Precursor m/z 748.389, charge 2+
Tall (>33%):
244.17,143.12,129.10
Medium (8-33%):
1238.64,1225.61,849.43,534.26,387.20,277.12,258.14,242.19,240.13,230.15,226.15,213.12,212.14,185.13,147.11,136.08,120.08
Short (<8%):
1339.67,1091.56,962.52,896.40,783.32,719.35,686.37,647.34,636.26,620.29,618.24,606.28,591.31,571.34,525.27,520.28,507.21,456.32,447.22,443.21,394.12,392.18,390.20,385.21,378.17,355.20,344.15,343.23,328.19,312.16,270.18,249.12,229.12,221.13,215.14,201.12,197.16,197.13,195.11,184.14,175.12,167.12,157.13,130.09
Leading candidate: (cam)-VTFELYDDLVPK, probability 0.90
Modified residues: carbamidomethylation on the N-terminus; Elemental formula: C70H106N14O22; Theoretical neutral mass: 1494.7606 Da; Neutral mass: 1494.763 Da; Residues the ladder does not order: none
Ions assigned: 120.08: F immonium, 129.10: a1, 130.09: y1-NH3, 136.08: Y immonium, 147.11: y1, 197.13: int(VP), 201.12: int(DL-CO), 221.13: int(TF-CO), 226.15: y2-H2O, 229.12: int(DL), 230.15: a2, 240.13: b2-H2O, 244.17: y2, 249.12: int(TF), 258.14: b2, 277.12: int(FE), 328.19: int(DLV), 343.23: y3, 344.15: int(DDL), 378.17: int(TFE), 387.20: b3-H2O, 390.20: int(FEL), 392.18: int(LYD), 394.12: int(YDD), 443.21: int(DDLV), 456.32: y4, 507.21: int(LYDD), 534.26: b4, 571.34: y5, 647.34: b5, 686.37: y6, 849.43: y7, 962.52: y8, 1091.56: y9, 1238.64: y10, 1339.67: y11

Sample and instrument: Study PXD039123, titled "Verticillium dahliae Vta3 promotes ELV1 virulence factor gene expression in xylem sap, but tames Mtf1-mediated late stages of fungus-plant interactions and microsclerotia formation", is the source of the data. Source organism: Verticillium dahliae JR2. Protease used: trypsin. Run on Q Exactive HF. These are deconvoluted peaks, so an ion of higher charge, the precursor included, can appear at its 1+ m/z.